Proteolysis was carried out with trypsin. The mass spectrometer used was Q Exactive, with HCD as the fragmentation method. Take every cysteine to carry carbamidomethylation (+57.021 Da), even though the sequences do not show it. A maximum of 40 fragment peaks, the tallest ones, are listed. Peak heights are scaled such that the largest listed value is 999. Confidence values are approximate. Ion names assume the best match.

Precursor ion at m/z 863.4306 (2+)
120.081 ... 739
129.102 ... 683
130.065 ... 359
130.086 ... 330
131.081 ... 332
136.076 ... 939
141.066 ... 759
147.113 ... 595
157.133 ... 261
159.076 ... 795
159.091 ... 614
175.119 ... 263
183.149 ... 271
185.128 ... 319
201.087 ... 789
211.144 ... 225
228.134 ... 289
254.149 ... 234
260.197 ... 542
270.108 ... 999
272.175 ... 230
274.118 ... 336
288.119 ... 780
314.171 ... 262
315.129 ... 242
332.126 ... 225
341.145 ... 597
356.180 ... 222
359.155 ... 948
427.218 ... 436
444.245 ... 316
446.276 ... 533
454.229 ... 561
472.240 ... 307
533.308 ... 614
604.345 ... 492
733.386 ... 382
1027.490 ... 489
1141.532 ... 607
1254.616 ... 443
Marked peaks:
  129.102 y1-18
  130.086 y1-17
  131.081 a2
  136.076 imm. Y
  141.066 b2-18
  147.113 y1
  157.133 internal-AL-28
  159.076 b2
  159.091 imm. W
  185.128 internal-AL
  201.087 internal-EA
  228.134 internal-LN
  260.197 y2
  270.108 b3-18
  274.118 internal-SW
  288.119 b3
  314.171 internal-EAL
  332.126 internal-MEA
  341.145 b4-18
  359.155 b4
  444.245 a5
  446.276 y3
  454.229 b5-18
  472.240 b5
  533.308 y4
  604.345 y5
  733.386 y6
  1027.490 y8
  1141.532 y9
  1254.616 y10
Leading candidate: GTEALLNYMEASWLK (confidence 0.99)
Bonds covered: 12 of 14 | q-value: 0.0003 | Neutral mass: 1724.847 Da | Residues the ladder does not order: G1-T2, Y8-M9